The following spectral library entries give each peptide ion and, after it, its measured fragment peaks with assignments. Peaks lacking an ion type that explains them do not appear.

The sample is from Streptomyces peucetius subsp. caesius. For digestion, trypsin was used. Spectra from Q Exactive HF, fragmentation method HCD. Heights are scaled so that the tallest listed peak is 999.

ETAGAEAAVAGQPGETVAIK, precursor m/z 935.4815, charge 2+
129.07 <97> internal AG;
129.10 <93> y1-H2O;
147.11 <91> y1;
155.08 <60> internal PG;
200.10 <93> internal AGA;
201.09 <201> internal AE;
213.09 <100> b2-H2O;
242.15 <65> internal AAV;
258.11 <96> internal GAE;
272.12 <154> internal AEA;
284.12 <385> b3-H2O;
301.15 <65> internal TAGA;
302.13 <64> b3;
329.14 <221> internal AGAE;
331.23 <142> y3;
341.14 <268> b4-H2O;
385.17 <185> internal PGET;
412.18 <278> b5-H2O;
430.19 <119> b5;
430.30 <103> y4;
484.24 <130> internal PGETV;
531.35 <153> y5;
541.23 <210> b6-H2O;
555.28 <181> internal PGETVA;
612.26 <280> b7-H2O;
630.27 <116> b7;
683.30 <202> b8-H2O;
701.31 <210> b8;
782.36 <120> b9-H2O;
800.38 <128> b9;
814.47 <999> y8;
925.50 <90> y9-NH3;
999.54 <607> y10;
1070.59 <804> y11;
1169.65 <408> y12;
1240.70 <311> y13;
1311.73 <260> y14
Assignment confidence: very strong

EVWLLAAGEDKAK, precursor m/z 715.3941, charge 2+
102.06 <38> a1;
129.10 <258> y1-H2O;
130.09 <50> y1-NH3;
143.08 <39> internal AA;
147.11 <95> y1;
159.09 <999> imm W;
185.13 <54> internal LA;
200.10 <75> internal AAG;
200.14 <62> y2-H2O;
201.12 <280> a2;
211.11 <50> b2-H2O;
218.15 <71> y2;
227.18 <46> internal LL;
229.12 <157> b2;
244.13 <83> internal DK;
272.18 <244> internal WL-CO;
286.15 <48> internal VW;
300.17 <166> internal WL;
346.25 <144> y3;
397.19 <287> b3-H2O;
399.24 <49> internal VWL;
415.20 <375> b3;
461.27 <68> y4;
500.29 <39> a4;
510.27 <100> b4-H2O;
528.28 <168> b4;
601.33 <50> y11^2;
647.34 <208> y6;
718.37 <328> y7;
789.41 <542> y8;
884.49 <38> y9-H2O;
902.50 <546> y9;
1015.58 <208> y10;
1201.66 <98> y11
Assignment confidence: strong

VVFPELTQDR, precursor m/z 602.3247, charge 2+
84.05 <92> imm E-H2O;
86.10 <576> imm L/I;
101.07 <44> imm Q;
120.08 <708> imm F;
171.15 <870> a2;
175.12 <461> y1;
199.11 <154> internal PE-CO;
199.14 <743> b2;
217.13 <113> internal FP-CO;
227.10 <227> internal PE;
245.13 <44> internal FP;
340.19 <70> internal PEL;
420.72 <49> y7-H2O^2;
429.72 <647> y7^2;
503.25 <74> y8^2;
519.25 <198> y4;
632.34 <406> y5;
761.38 <303> y6;
858.43 <999> y7;
1005.50 <217> y8
Assignment confidence: very strong

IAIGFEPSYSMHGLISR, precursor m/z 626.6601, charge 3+
136.08 <425> imm Y;
143.12 <221> internal IG-CO;
157.10 <131> internal PS-CO;
157.13 <711> a2;
171.11 <258> internal IG;
173.13 <100> internal IS-CO;
175.12 <341> y1;
177.10 <677> internal GF-CO;
185.09 <247> internal PS;
185.13 <979> b2;
201.12 <168> internal IS;
205.10 <386> internal GF;
227.10 <115> internal EP;
242.15 <208> internal AIG;
249.12 <109> internal FE-CO;
262.15 <288> y2;
277.12 <163> internal FE;
284.20 <90> internal GLI;
318.18 <167> internal IGF;
334.14 <89> internal GFE;
341.70 <131> y6^2;
375.24 <126> y3;
389.22 <85> internal AIGF;
488.32 <109> y4;
532.27 <123> y9^2;
545.34 <639> y5;
575.79 <155> y10^2;
624.31 <768> y11^2;
679.83 <240> y12-H2O^2;
682.40 <447> y6;
790.89 <92> y14^2;
813.43 <237> y7;
900.48 <408> y8;
1063.53 <209> y9;
1150.57 <322> y10;
1247.62 <999> y11
Assignment confidence: very strong